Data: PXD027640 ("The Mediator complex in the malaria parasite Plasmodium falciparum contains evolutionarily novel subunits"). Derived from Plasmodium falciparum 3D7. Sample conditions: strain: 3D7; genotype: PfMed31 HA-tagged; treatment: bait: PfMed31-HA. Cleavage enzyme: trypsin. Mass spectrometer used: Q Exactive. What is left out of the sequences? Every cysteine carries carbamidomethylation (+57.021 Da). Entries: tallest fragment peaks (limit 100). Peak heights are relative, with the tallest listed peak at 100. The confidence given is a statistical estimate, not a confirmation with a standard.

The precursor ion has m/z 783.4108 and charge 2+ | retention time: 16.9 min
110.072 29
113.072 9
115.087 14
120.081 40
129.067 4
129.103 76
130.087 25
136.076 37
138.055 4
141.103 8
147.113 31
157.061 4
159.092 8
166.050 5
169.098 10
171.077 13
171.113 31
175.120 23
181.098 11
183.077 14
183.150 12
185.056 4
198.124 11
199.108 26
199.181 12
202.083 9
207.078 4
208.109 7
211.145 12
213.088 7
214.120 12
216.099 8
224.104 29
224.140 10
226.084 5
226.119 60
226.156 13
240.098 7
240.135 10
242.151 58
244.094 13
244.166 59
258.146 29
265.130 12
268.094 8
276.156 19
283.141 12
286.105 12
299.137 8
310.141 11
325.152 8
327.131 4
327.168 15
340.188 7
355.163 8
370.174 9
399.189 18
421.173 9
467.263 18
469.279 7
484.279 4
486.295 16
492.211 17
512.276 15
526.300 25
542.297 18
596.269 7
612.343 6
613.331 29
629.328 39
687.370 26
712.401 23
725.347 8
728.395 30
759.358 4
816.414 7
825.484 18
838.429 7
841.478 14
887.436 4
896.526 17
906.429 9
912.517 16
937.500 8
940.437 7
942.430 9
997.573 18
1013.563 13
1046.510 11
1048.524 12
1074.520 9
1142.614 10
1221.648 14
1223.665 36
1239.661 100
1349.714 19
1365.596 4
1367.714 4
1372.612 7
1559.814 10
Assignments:
- 1239.66: y12
- 129.10: y1-H2O
- 244.17: y2
- 629.33: y6
- 147.11: y1
- 171.11: a2
- 728.40: y7
- 199.11: b2
- 130.09: y1-NH3
- 1349.71: y13-H2O
- 399.19: internal-PETA
- 467.26: y4-H2O
- 542.30: y5
- 912.52: y9
- 327.17: b3
- 512.28: internal-PETAI
- 841.48: y8
- 1221.65: y12-H2O
- 1013.56: y10
- 226.16: y2-H2O
- 310.14: b3-NH3
- 181.10: b2-H2O
- 1142.61: y11
- 937.50: b9
- 299.14: internal-GP(ox)Q
- 355.16: internal-QPE
- 725.35: b7
- 838.43: b8
- 1367.71: y13
ID: TPQPETAIVSGP(ox)QPK
Assignment confidence: weak
Observed mass: 1564.807 Da